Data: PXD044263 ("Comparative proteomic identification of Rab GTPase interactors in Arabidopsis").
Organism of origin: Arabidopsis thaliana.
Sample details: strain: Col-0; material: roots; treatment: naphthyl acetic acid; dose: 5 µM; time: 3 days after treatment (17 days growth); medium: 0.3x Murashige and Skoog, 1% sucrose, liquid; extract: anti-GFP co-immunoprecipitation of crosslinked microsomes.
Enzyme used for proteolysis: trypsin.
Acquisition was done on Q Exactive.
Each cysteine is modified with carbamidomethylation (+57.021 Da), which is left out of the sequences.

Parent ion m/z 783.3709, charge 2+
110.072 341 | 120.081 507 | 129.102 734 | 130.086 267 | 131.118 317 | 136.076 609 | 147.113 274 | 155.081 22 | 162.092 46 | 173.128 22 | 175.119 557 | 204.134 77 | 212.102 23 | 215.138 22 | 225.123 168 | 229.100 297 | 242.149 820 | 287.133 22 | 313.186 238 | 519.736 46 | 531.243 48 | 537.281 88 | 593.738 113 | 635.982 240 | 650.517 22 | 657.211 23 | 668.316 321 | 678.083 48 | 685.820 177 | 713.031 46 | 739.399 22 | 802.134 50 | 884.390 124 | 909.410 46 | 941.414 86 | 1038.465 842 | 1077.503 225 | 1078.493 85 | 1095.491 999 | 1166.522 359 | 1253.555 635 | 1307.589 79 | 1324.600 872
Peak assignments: 175.119 -> y1 | 537.281 -> y5 | 668.316 -> y6 | 884.390 -> y8 | 941.414 -> y9 | 1038.465 -> y10 | 519.736 -> y10++ | 1095.491 -> y11 | 1166.522 -> y12 | 1253.555 -> y13 | 1324.600 -> y14 | 242.149 -> b2 | 313.186 -> b3 | 225.123 -> b2-NH3 | 155.081 -> internal GP | 212.102 -> internal GPG | 287.133 -> internal QAS | 120.081 -> F immonium
Ranked matches: {"IQASAGPGSEMGGFTR": 0.99}
PTMs: none; Explained intensity: 61%; Backbone bonds with an ion: 10 of 15; From protein: Hydroxyproline O-arabinosyltransferase 1 (HPAT1, Q8W4E6); Residues: 96-111; Taxon: Arabidopsis thaliana